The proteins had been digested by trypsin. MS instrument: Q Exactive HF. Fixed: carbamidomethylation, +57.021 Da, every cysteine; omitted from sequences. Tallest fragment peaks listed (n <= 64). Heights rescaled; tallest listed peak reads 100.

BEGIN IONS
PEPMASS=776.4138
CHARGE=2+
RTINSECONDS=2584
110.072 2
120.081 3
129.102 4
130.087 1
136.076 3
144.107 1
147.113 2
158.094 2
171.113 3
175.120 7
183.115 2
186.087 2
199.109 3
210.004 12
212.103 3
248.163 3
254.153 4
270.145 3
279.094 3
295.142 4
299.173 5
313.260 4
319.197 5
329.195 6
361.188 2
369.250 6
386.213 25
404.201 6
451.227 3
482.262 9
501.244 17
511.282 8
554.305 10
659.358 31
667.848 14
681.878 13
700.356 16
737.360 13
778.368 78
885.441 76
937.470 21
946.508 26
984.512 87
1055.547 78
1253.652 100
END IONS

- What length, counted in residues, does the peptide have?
  15 amino acid residues.

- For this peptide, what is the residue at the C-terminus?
  Lysine, i.e. K.

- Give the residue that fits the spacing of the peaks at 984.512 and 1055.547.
  Gap of 71.035 observed, consistent with residue mass 71.037 for alanine (A).

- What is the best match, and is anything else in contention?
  {"LANPTAVNAFAYATK": "99%"}

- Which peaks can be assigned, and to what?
  120.081	F immonium
129.102	y1-H2O
130.087	y1-NH3
136.076	Y immonium
147.113	y1
158.094	int AN-CO
171.113	int AV
186.087	int AN
199.109	int PT
212.103	int NP
248.163	y2
270.145	int PTA
299.173	b3
319.197	y3
386.213	y7²⁺
482.262	y4
700.356	y6
885.441	y8
984.512	y9
1055.547	y10
1253.652	y12

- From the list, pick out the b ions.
  b3.

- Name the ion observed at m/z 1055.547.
  m/z 1055.547, ion y10, the last 10 residues (AVNAFAYATK), charge 1+.

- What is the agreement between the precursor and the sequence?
  A theoretical m/z of 776.4119 puts the error at +2.4 ppm.

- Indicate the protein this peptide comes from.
  Chlorophyll a-b binding protein, chloroplastic (cabII-2, Q9AXF6), residues 230 to 244 (shared; other genes: 1).